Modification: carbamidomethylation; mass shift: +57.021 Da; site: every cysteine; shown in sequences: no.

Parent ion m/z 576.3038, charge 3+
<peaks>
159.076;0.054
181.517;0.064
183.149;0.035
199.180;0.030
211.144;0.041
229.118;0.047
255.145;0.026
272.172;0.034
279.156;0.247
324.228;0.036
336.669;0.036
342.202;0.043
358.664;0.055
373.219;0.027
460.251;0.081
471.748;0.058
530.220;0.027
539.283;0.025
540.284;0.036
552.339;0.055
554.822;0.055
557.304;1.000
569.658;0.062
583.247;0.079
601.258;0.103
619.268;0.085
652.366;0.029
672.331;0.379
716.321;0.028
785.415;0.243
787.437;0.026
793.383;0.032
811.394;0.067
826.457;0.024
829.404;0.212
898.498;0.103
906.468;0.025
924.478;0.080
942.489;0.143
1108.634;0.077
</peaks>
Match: SAGSGSTAPLLIDPSTPR, near certain, 99%
Mods: none; Elemental formula: C73H123N21O27; Calculated monoisotopic mass: 1725.8897 Da; Error: -0.1 ppm; Backbone bonds with an ion: 10 of 17; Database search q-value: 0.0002; Protein match: Calcium-transporting ATPase (CHLRE_02g145100v5, A0A2K3E3U6); Location: 1165-1182; Protein's organism: Chlamydomonas reinhardtii; Neutral mass: 1725.890 Da; Order taken from the database: S1-A2, G3-A8, P17-R18
Fragment annotation:
<peaks>
159.076;0.054 (b2+)
181.517;0.064 (unknown)
183.149;0.035 (internal-PL-CO)
199.180;0.030 (unknown)
211.144;0.041 (internal-PL)
229.118;0.047 (internal-ID)
255.145;0.026 (y2-NH3+)
272.172;0.034 (y2+)
279.156;0.247 (y5++)
324.228;0.036 (internal-PLL)
336.669;0.036 (y6++)
342.202;0.043 (internal-LID)
358.664;0.055 (unknown)
373.219;0.027 (y3+)
460.251;0.081 (y4+)
471.748;0.058 (unknown)
530.220;0.027 (b7-H2O+)
539.283;0.025 (unknown)
540.284;0.036 (unknown)
552.339;0.055 (internal-PLLID)
554.822;0.055 (y10++)
557.304;1.000 (y5+)
569.658;0.062 (unknown)
583.247;0.079 (unknown)
601.258;0.103 (b8-H2O+)
619.268;0.085 (b8+)
652.366;0.029 (unknown)
672.331;0.379 (y6+)
716.321;0.028 (b9+)
785.415;0.243 (y7+)
787.437;0.026 (unknown)
793.383;0.032 (unknown)
811.394;0.067 (b10-H2O+)
826.457;0.024 (unknown)
829.404;0.212 (b10+)
898.498;0.103 (y8+)
906.468;0.025 (unknown)
924.478;0.080 (b11-H2O+)
942.489;0.143 (b11+)
1108.634;0.077 (y10+)
</peaks>

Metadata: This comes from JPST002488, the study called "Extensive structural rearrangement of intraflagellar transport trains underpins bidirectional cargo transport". Sample source (organism): Chlamydomonas reinhardtii. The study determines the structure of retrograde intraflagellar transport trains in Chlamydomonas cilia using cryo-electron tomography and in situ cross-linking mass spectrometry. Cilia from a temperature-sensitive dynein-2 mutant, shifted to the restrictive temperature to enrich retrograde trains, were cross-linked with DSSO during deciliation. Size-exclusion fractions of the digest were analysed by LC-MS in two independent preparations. Sample details: strain: CC-4422 (dhc1b-3, mt+); genotype: dhc1b-3 temperature-sensitive dynein-2 heavy chain mutant; material: cilia; treatment: 34 °C for 10 hours, in situ DSSO cross-linking; medium: Tris-acetate-phosphate (TAP); extract: DSSO cross-linked peptides, size exclusion chromatography fraction; fraction: SEC C4. Proteins were digested with trypsin. Acquisition instrument: Orbitrap Eclipse.